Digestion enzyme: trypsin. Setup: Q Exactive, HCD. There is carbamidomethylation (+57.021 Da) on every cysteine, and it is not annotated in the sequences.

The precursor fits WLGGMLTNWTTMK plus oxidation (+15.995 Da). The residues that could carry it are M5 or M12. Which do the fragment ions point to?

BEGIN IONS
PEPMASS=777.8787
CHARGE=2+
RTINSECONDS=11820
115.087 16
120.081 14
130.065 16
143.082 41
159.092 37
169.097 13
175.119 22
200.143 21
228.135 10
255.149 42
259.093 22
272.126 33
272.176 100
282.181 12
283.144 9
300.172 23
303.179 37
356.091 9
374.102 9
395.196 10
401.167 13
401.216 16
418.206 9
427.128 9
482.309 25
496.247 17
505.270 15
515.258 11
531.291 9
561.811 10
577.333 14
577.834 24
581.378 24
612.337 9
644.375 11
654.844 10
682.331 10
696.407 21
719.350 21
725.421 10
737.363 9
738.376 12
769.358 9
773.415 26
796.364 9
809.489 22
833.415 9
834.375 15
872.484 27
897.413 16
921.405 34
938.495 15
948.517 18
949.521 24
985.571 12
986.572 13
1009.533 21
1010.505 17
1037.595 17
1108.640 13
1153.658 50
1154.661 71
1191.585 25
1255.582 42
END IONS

Take y4 at 496.247, y7 at 897.413 and y8 at 1010.505: this evidence fits M12 and not M5. The site is M12: WLGGMLTNWTTM(ox)K.

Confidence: 99%
Fragment matches: 395.196 -> y3, 496.247 -> y4, 682.331 -> y5, 796.364 -> y6, 897.413 -> y7, 1010.505 -> y8, 1255.582 -> y11, 300.172 -> b2, 833.415 -> y7-CH4SO, 1191.585 -> y11-CH4SO, 272.176 -> a2, 769.358 -> precursor-NH3²⁺, 228.135 -> int(LGG), 159.092 -> imm. W
Probably co-isolated: AAEEPALVELLDQR (2+), giving 143.082 -> b2, 175.119 -> y1, 272.126 -> b3, 303.179 -> y2, 401.167 -> b4, 418.206 -> y3, 531.291 -> y4, 644.375 -> y5, 773.415 -> y6, 872.484 -> y7, 985.571 -> y8, 1153.658 -> y10